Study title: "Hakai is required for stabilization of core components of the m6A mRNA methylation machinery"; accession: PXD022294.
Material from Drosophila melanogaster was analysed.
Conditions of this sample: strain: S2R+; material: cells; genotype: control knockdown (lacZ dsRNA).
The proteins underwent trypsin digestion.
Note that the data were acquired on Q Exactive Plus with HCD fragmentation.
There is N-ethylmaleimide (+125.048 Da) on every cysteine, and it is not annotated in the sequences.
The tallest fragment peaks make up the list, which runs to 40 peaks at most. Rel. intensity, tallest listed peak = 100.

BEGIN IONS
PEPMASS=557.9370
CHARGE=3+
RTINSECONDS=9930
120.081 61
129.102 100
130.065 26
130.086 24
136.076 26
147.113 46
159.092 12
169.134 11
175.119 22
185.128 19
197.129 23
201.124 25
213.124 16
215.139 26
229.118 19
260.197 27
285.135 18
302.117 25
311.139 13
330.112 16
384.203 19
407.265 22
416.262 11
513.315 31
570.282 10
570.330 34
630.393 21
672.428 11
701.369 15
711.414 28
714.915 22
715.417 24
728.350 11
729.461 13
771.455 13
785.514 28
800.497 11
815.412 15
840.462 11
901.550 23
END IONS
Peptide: VFHWTGENMYFIK
Assignment confidence: firm, 99%
PTMs: none
Chemical formula: C81H110N18O19S
Monoisotopic mass: 1670.7915 Da
Explained intensity: 46%
Bonds covered: 9 of 12
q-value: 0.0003
Precursor neutral mass: 1670.789 Da
Residues the ladder does not order: V1-H3, T5-G6
Peak assignments:
  120.081 imm(F)
  129.102 y(1)-H2O
  130.086 y(1)-NH3
  136.076 imm(Y)
  147.113 y(1)
  159.092 imm(W)
  260.197 y(2)
  384.203 b(3)
  407.265 y(3)
  570.282 b(4)
  570.330 y(4)
  701.369 y(5)
  728.350 b(6)
  815.412 y(6)